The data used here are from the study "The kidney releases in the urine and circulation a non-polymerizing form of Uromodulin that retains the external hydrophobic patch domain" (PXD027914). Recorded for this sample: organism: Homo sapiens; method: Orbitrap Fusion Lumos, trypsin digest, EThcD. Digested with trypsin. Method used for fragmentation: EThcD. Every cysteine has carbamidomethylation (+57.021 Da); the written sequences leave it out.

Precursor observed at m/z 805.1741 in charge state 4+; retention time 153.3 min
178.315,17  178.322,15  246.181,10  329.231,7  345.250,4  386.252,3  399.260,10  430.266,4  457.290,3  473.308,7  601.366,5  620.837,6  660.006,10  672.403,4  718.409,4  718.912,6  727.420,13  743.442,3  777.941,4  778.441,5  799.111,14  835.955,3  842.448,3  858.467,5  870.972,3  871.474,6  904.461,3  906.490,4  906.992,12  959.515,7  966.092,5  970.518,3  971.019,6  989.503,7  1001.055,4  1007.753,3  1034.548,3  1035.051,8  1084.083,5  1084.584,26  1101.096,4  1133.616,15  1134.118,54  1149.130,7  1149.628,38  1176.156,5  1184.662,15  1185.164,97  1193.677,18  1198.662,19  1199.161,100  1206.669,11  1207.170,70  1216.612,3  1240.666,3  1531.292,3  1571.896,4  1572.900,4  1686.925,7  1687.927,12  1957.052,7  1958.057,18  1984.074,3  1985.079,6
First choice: ITVVEVEEIVEPGELDPAQIHTPGIYVDR
Posterior probability: 60%
Assigned peaks: y18^2 989.503, y18^3 660.006, z8 904.461, z22^2 1216.612, b11 1240.666
Likely interfering peptide: VLAESGLNIIAATSLTDAAQQVVK (3+, m/z 804.79): y2 246.181, y3 345.250, y4 473.308, y5 601.366, y6 672.403, y7 743.442, y8 858.467, y9 959.515